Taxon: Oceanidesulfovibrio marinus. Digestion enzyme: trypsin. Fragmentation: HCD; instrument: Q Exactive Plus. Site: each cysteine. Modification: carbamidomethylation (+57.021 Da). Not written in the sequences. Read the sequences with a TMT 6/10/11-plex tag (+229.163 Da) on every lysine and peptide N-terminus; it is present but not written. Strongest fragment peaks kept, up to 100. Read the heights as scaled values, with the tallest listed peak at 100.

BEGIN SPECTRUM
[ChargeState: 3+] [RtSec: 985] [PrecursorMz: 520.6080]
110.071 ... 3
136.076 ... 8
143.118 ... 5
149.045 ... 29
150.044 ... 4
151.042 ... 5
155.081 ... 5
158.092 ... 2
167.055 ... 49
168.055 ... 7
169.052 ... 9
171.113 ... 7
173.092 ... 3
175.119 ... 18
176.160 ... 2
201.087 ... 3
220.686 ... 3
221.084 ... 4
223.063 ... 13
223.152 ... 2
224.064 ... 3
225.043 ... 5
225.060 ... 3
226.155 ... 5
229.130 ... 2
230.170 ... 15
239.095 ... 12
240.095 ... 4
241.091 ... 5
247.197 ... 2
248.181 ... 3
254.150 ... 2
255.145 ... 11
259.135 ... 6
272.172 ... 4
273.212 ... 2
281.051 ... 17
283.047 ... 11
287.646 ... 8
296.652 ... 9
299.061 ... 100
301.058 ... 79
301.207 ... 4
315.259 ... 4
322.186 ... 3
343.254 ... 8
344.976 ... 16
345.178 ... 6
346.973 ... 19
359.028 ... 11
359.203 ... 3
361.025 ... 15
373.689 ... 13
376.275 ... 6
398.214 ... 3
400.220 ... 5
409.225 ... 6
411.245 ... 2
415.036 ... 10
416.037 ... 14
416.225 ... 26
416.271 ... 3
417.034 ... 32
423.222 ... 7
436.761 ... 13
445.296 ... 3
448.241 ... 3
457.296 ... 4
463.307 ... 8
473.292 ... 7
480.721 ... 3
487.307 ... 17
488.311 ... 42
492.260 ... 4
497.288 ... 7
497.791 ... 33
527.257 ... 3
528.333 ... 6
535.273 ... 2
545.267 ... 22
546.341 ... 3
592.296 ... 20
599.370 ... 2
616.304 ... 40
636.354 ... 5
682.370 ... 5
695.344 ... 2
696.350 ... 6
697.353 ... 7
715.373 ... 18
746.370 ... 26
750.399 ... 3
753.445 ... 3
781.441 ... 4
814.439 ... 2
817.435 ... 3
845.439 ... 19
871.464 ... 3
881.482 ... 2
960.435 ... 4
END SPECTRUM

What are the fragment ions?
175.12 y1+, 272.17 y2+, 359.20 y3+, 416.23 y4+, 545.27 y5+, 616.30 y6+, 715.37 y7+, 814.44 y8+, 871.46 y9+, 301.21 b1+, 448.24 b2+, 535.27 b3+, 592.30 b4+, 746.37 b6+, 845.44 b7+, 158.09 y1-NH3+, 255.15 y2-NH3+, 398.21 y4-H2O+, 527.26 y5-H2O+, 682.37 b6-CH4SO+, 781.44 b7-CH4SO+, 273.21 a1+, 254.15 int PGV, 230.17 cleaved tag

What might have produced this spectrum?
AM[Oxidation]SGPGVVAEGSPR
Match confidence: 0.99